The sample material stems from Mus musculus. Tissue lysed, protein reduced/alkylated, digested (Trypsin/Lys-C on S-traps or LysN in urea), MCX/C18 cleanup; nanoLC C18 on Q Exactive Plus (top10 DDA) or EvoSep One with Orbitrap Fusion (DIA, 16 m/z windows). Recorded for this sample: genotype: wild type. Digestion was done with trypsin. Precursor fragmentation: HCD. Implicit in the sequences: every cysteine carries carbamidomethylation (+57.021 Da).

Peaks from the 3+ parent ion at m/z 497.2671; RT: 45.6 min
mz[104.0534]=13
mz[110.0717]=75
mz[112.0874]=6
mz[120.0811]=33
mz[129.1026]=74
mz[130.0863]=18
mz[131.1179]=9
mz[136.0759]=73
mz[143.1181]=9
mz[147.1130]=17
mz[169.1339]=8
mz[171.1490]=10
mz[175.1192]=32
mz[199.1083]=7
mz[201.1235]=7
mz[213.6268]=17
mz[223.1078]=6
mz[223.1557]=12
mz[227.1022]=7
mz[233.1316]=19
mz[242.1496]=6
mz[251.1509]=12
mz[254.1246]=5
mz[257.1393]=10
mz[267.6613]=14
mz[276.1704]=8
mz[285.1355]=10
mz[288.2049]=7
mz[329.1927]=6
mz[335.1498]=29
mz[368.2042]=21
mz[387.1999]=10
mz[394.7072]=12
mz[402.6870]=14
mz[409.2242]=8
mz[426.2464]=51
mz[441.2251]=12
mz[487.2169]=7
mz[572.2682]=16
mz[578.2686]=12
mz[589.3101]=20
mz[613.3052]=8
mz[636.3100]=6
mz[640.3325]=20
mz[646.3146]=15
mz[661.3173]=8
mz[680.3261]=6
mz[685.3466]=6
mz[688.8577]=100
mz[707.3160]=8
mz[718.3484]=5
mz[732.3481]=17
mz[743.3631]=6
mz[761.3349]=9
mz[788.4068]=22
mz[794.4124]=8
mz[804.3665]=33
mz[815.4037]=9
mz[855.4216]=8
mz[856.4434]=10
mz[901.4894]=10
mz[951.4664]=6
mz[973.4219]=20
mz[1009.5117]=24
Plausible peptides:
#1 IPNRPPPEYPGPR	0.99
Modifications: none
Formula: C68H104N20O18
Bonds covered: 9 of 12
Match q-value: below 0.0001
Residues the ladder does not order: N3-R4, G11-P12
Peaks accounted for: Imm-R-NH3 (112.09) | Imm-Y (136.08) | y1 (175.12) | y4^2+ (213.63) | y3 (329.19) | internal-PNR (368.20) | y4-NH3 (409.22) | y4 (426.25) | internal-PPEY (487.22) | y5 (589.31) | y11^2+ (640.33) | y12^2+ (688.86) | y6 (718.35) | y7 (815.40) | b8 (901.49) | y9 (1009.51)